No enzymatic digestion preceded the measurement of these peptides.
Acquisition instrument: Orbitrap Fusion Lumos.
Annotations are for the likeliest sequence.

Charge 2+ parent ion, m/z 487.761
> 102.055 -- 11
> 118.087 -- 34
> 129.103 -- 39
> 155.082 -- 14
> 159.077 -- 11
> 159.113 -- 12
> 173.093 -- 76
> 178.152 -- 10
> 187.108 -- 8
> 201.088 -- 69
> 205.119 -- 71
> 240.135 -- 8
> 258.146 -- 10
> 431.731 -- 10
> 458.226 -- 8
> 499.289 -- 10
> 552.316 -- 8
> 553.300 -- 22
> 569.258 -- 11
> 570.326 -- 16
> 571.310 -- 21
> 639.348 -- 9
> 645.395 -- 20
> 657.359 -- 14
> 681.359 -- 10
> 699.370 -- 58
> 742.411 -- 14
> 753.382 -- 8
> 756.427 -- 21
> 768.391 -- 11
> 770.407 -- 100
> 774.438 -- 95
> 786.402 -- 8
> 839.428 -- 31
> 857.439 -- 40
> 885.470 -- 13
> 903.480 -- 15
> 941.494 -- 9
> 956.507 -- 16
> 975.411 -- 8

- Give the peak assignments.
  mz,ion
118.09,y1
205.12,y2
645.40,y6
774.44,y7
903.48,y8
201.09,b2
458.23,b4
571.31,b5
699.37,b6
770.41,b7
857.44,b8
187.11,y2-18
258.15,y3-18
499.29,y5-18
756.43,y7-18
885.47,y8-18
553.30,b5-18
681.36,b6-18
753.38,b7-17
839.43,b8-18
173.09,a2
742.41,a7
159.08,int AS
102.06,imm E

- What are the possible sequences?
  AEEKLQASV
Posterior probability: 99%

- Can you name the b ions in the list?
  b2, b4, b5, b6, b7 and b8.

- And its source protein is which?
  Fatty acid synthase (FASN, P49327), residues 1749 to 1757.

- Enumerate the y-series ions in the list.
  y1, y2, y6, y7 and y8.